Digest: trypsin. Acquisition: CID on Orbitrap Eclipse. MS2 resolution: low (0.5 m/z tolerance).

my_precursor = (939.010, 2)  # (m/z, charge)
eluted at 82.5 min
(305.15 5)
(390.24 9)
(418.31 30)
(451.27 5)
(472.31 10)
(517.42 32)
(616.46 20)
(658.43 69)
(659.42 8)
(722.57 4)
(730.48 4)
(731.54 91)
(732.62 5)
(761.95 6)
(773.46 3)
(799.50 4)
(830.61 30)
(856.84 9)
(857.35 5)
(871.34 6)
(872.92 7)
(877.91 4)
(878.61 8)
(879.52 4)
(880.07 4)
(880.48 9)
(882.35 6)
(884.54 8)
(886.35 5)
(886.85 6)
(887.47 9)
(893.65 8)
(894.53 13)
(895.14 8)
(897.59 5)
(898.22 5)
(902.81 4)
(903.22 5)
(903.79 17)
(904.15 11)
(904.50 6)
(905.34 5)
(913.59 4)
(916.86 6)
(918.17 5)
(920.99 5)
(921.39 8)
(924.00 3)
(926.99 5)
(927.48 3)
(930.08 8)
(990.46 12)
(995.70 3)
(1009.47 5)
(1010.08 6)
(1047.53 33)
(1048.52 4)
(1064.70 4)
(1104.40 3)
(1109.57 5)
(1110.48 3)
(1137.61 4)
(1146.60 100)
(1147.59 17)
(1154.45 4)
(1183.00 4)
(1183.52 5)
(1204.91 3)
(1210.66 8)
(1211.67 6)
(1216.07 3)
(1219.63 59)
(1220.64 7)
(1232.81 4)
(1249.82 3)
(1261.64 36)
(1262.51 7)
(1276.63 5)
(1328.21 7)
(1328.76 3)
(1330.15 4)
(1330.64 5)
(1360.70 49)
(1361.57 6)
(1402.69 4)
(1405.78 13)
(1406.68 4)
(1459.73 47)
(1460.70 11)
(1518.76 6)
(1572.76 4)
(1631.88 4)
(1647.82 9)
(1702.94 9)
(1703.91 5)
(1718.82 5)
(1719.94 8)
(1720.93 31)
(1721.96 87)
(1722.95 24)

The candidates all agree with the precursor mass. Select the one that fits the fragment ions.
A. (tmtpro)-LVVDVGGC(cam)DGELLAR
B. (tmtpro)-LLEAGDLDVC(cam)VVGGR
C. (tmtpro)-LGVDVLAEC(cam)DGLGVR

A. The matched b and y ions number 23 for A, 7 for B and 8 for C.

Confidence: near certain, 99%
Explained peaks: 472.31 y4; 658.43 y6; 773.46 y7; 990.46 y9; 1047.53 y10; 1146.60 y11; 1261.64 y12; 1360.70 y13; 1459.73 y14; 730.48 y14++; 418.31 b1; 517.42 b2; 616.46 b3; 731.54 b4; 830.61 b5; 887.47 b6; 1219.63 b9; 1276.63 b10; 1405.78 b11; 1518.76 b12; 1631.88 b13; 1702.94 b14; 390.24 a1; 930.08 precursor-H2O++; 659.42 y6 iso1; 732.62 b4 iso1; 1048.52 y10 iso1; 1147.59 y11 iso1; 1220.64 b9 iso1; 1262.51 y12 iso1; 1361.57 y13 iso1; 1406.68 b11 iso1; 1460.70 y14 iso1; 1703.91 b14 iso1